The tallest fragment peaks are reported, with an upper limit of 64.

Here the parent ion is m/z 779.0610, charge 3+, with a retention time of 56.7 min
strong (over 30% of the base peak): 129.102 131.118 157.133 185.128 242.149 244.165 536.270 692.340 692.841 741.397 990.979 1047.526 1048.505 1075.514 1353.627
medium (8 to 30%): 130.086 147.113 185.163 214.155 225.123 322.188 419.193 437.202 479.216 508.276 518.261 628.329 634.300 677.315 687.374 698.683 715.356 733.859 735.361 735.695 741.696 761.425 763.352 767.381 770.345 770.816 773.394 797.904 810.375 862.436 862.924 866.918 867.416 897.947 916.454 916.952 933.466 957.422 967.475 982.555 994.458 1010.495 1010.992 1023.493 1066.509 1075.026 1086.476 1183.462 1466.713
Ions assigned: y1 +K = 147.113, y5 = 634.300, y6 +E = 763.352, y8 +GH = 957.422, y8++ = 479.216, y9 +E = 1086.476, y12 +PAV = 1353.627, y12++ = 677.315, y13 +L = 1466.713, y13++ = 733.859, y14++ +K = 797.904, y16++ +AE = 897.947, y17++ +A = 933.466, y18++ +D = 990.979, y19++ +L = 1047.526, y19+++ = 698.683, b2 +LQ = 242.149, b9 = 982.555, y1-H2O = 129.102, y1-NH3 = 130.086, b2-NH3 = 225.123, a2 = 214.155, precursor-NH3+++ = 773.394
Best match: LQLDAAEKLPAVEGHEEQTEK, 99%
Modified residues: none | Elemental formula: C100H163N27O37 | Theoretical neutral mass: 2334.1703 Da | Mass error: -3.9 ppm | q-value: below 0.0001 | Precursor neutral mass: 2334.161 Da

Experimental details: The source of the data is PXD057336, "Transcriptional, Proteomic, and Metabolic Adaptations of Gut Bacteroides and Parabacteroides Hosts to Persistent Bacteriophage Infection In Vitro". Cleaved with trypsin. The mass spectrometer used was Orbitrap Exploris 480, with HCD as the fragmentation method.